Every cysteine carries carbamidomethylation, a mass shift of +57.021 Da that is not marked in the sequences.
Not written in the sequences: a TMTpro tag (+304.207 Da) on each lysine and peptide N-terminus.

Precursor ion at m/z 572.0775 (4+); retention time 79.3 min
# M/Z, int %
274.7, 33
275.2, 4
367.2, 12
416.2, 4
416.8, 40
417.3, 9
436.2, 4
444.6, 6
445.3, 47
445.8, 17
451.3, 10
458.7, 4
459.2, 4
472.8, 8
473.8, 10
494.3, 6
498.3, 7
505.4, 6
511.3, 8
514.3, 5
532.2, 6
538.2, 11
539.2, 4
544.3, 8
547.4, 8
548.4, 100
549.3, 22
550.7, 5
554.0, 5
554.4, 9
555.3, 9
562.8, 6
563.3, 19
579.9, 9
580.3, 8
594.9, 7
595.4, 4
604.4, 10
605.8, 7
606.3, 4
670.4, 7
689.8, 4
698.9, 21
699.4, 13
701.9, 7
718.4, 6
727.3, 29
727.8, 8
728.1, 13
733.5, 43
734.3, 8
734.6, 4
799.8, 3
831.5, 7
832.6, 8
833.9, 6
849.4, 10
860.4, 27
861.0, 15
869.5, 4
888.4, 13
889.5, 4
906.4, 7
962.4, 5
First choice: TVVEVGGEIDVYTAPK
Estimated confidence: 99%
Lower-ranked matches: none close
Modified residues: only the fixed ones; Chemical formula: C91[13C]14H171N19[15N]4O32; Calculated monoisotopic mass: 2284.2812 Da; Precursor error: -0.1 ppm; Explained intensity: 57%; Observed mass: 2284.281 Da
Marked peaks:
451.3  y(1)
548.4  y(2)
274.7  y(2)^2
605.8  y(8)^2
670.4  y(9)^2
698.9  y(10)^2
727.3  y(11)^2
505.4  b(2)
604.4  b(3)
733.5  b(4)
832.6  b(5)
416.8  b(5)^2
445.3  b(6)^2
538.2  b(8)^2
594.9  b(9)^2
701.9  b(11)^2
860.4  b(14)-18^2
549.3  y(2) 13C
734.3  b(4) 13C

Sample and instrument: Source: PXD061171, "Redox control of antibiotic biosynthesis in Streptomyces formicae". The origin of the sample is Streptomyces formicae. Proteolysis: trypsin. Instrument used: Orbitrap Eclipse. Fragmentation used: CID. Fragments were measured at unit resolution, so match them within 0.5 m/z.